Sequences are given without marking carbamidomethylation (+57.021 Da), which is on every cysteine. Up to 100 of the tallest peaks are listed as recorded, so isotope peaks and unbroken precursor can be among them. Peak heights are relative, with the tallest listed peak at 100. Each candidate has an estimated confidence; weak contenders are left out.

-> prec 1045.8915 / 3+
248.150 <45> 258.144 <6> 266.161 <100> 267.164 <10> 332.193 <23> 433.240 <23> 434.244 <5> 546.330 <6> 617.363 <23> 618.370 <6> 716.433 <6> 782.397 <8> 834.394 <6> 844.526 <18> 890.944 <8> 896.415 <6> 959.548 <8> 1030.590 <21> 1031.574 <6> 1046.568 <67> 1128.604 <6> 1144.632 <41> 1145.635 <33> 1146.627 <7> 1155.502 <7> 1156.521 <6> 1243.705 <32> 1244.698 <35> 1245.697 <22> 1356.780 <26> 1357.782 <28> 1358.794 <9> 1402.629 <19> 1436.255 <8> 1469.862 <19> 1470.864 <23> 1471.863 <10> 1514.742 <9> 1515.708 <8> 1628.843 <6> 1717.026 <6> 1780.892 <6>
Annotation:
- b2, 266.161
- b2-H2O, 248.150
- y11, 1144.632
- y12 iso1, 1244.698
- y11 iso1, 1145.635
- y12, 1243.705
- y13 iso1, 1357.782
- y13, 1356.780
- y3, 332.193
- y4, 433.240
- y14 iso1, 1470.864
- y6, 617.363
- y12 iso2, 1245.697
- y10, 1030.590
- y14, 1469.862
- y8, 844.526
- b2 iso1, 267.164
- y14 iso2, 1471.863
- y13 iso2, 1358.794
- y9, 959.548
- y7, 716.433
- y5, 546.330
- y6 iso1, 618.370
- y2-NH3, 258.144
- y4 iso1, 434.244
Best hit: HKPTFANHIDSGDFVIIVNADKVALTGQK
Certainty: probable
Alternative assignments: n/a
Modifications: none; Molecular formula: C141H223N39O42; Calculated monoisotopic mass: 3134.6513 Da; Bond coverage: 13 of 28; Stretches of unproven order: H1-K2, P3-V15, G27-K29

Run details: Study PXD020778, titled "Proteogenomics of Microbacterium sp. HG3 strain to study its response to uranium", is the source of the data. Organism: Microbacterium sp. The sample: strain: HG3. Protein cleavage by trypsin. The experiment used Q Exactive HF as its mass spectrometer.